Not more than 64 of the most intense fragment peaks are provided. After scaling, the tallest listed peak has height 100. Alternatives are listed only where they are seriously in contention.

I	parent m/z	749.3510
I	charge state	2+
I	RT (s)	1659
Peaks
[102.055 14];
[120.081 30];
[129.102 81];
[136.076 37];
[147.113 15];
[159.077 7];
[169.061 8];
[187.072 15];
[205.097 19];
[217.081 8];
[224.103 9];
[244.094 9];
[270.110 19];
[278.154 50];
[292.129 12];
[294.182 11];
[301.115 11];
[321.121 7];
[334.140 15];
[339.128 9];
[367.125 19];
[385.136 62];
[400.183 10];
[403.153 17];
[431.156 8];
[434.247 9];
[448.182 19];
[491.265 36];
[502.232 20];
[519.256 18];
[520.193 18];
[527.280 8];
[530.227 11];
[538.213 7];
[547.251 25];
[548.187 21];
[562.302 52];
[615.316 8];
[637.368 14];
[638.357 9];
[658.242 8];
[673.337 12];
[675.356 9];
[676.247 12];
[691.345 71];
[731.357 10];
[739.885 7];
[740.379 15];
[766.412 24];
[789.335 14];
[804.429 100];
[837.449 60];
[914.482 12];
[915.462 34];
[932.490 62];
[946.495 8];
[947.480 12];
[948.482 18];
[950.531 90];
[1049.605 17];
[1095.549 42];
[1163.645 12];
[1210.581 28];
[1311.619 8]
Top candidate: EGTDYQLEAGGVKM
Match probability: 99%
Also possible: none close
Formula: C63H100N16O24S | Calculated mass: 1496.6817 Da | Error: +3.8 ppm | Explained intensity: 49% | Protein match: Gliding motility-associated protein GldM (Celly_0757, F0RCB2) | Protein positions: 277-290 | Taxon: Cellulophaga lytica | Stretches of unproven order: E1-G2, G11-V12, K13-M14
What each peak is: a1+ at 102.055; Y immonium at 136.076; a2+ at 159.077; b2-H2O+ at 169.061; b2+ at 187.072; int(TD) at 217.081; b3-H2O+ at 270.110; y2+ at 278.154; int(YQ) at 292.129; b4-H2O+ at 385.136; y4+ at 434.247; y5+ at 491.265; y6+ at 562.302; y7-H2O+ at 673.337; y7+ at 691.345; b7-H2O+ at 789.335; y8+ at 804.429; y9-H2O+ at 914.482; y9-NH3+ at 915.462; y9+ at 932.490; y10+ at 1095.549; y11+ at 1210.581; y12+ at 1311.619

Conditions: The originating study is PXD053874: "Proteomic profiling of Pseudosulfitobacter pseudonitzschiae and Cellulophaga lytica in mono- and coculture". Species listed for the study: Cellulophaga lytica and Pseudosulfitobacter pseudonitzschiae. The sample: material: cells from agar colonies; medium: RMAR agar (1.2% agar). Proteins were digested with trypsin. Instrument: Orbitrap Exploris 480; fragmentation: HCD.